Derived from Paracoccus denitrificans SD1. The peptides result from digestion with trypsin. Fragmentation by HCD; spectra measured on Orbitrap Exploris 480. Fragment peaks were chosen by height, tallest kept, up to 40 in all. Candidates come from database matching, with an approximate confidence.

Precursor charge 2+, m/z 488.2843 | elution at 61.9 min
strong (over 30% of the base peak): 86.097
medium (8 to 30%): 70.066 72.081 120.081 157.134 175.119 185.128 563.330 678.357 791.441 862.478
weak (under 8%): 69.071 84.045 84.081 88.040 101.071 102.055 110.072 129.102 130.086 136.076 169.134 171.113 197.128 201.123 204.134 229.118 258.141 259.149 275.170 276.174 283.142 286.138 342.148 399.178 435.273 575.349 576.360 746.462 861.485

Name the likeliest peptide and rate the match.
IALDGAFIR [99%]

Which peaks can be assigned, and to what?
175.119 (y1+), 435.273 (y3+), 563.330 (y5+), 678.357 (y6+), 791.441 (y7+), 862.478 (y8+), 185.128 (b2+), 157.134 (a2+), 201.123 (internal-LD-CO), 229.118 (internal-LD), 286.138 (internal-LDG), 86.097 (immonium L/I), 88.040 (immonium D), 120.081 (immonium F)

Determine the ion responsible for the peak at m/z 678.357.
That's y6+ at m/z 678.357, in other words the last 6 residues (DGAFIR), charge 1+.

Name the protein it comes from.
Selenocysteine-specific elongation factor (Pden_2825, A1B5W5), residues 486 to 494.

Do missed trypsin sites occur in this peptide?
None were missed.